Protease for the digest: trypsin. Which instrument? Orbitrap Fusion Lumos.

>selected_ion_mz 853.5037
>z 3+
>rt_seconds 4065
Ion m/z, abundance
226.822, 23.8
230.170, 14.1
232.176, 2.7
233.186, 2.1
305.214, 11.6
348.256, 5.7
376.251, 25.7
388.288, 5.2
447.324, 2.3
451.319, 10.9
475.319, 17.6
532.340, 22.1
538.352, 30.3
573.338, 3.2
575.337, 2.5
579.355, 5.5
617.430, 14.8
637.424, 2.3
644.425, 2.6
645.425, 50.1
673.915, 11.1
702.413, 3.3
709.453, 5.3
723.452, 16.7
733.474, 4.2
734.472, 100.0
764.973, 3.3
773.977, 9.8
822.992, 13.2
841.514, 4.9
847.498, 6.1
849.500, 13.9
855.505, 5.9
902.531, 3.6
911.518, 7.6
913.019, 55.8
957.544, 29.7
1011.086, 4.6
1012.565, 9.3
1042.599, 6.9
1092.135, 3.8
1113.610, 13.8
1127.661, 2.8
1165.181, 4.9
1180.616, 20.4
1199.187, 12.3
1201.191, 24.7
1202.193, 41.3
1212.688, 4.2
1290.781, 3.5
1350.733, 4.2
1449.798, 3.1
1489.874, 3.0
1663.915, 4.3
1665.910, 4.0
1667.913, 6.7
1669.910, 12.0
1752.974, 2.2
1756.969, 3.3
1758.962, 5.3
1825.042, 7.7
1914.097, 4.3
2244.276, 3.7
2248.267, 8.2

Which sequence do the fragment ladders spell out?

Precursor neutral mass is 2557.489 Da (m/z 853.5037, charge state 3+).

y ladder from the C-terminus, baseline water + proton = 19.018:
y1 451.319: +432.301 = K(+304.21)
y2 538.352: +87.033 = S
y3 637.424: +99.072 = V
y4 734.472: +97.048 = P
y5 849.500: +115.028 = D
y6 1012.565: +163.065 = Y
y7 1113.610: +101.045 = T
y8 1212.688: +99.078 = V
y? 1914.097: +701.409 = residues not identified by this step
From the last y ion to the whole peptide (MH+): 644.40 = residues not identified by this step

b series, read from the N-terminus, beginning at a proton (1.007):
b1 376.251: +375.244 = A with the terminal +304.21
b2 475.319: +99.068 = V
b3 532.340: +57.021 = G
b4 645.425: +113.085 = L/I
b? 1825.042: +1179.617 = residues not identified by this step

Partial sequence: [TMTpro]-AVGL[701.409 Da]VTYDPVSK[TMTpro]. Each L may be isoleucine.

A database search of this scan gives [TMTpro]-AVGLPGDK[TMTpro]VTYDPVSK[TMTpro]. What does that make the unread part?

PGDK[TMTpro] weighs 701.403, for the gap of 701.409.
Peptide mass: 2557.494 Da (calculated).

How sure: very high, 99%
Assigned peaks: 451.319 = y1 +K[TMTpro]; 538.352 = y2 +S; 637.424 = y3 +V; 734.472 = y4 +P; 849.500 = y5 +D; 1012.565 = y6 +Y; 1113.610 = y7 +T; 1212.688 = y8 +V; 822.992 = y9 2+ +K[TMTpro]; 1914.097 = y12 +PGD; 957.544 = y12 2+; 1042.599 = y14 2+ +GL; 1092.135 = y15 2+ +V; 376.251 = b1 +[TMTpro]-A; 475.319 = b2 +V; 532.340 = b3 +G; 645.425 = b4 +L; 673.915 = b8 2+; 723.452 = b9 2+ +V; 773.977 = b10 2+ +T; 855.505 = b11 2+ +Y; 1825.042 = b12 +D; 913.019 = b12 2+; 1011.086 = b14 2+ +PV; 764.973 = b10-H2O 2+; 348.256 = a1; 447.324 = a2; 617.430 = a4; 847.498 = parent-H2O 3+; 702.413 = internal-PGDK[TMTpro]; 902.531 = internal-PGDK[TMTpro]VT; 305.214 = tag ion